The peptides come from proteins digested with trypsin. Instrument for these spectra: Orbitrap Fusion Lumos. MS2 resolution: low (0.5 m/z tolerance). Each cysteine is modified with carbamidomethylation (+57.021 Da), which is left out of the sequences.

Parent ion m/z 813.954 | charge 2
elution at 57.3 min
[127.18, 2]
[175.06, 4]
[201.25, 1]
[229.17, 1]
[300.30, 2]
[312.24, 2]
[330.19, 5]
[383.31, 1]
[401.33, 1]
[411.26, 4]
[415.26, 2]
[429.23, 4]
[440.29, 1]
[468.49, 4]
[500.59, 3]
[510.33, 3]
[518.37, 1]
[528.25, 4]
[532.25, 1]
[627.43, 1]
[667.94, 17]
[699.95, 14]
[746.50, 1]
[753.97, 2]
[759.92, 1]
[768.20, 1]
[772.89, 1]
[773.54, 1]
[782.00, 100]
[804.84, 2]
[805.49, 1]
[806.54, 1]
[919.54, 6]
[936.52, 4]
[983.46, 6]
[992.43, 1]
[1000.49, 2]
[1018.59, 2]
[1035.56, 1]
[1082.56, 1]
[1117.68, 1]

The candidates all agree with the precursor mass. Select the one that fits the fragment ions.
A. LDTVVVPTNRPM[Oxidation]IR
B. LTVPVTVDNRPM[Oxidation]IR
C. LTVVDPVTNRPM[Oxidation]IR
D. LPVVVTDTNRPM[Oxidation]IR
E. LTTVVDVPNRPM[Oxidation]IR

A

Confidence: 0.99
Annotated peaks: 175.06: y1+, 312.24: b3-H2O+, 330.19: b3+, 411.26: b4-H2O+, 429.23: b4+, 500.59: y8++, 510.33: b5-H2O+, 528.25: b5+, 532.25: y4+, 699.95: y12++, 804.84: precursor-H2O++, 983.46: y8-NH3+, 1000.49: y8+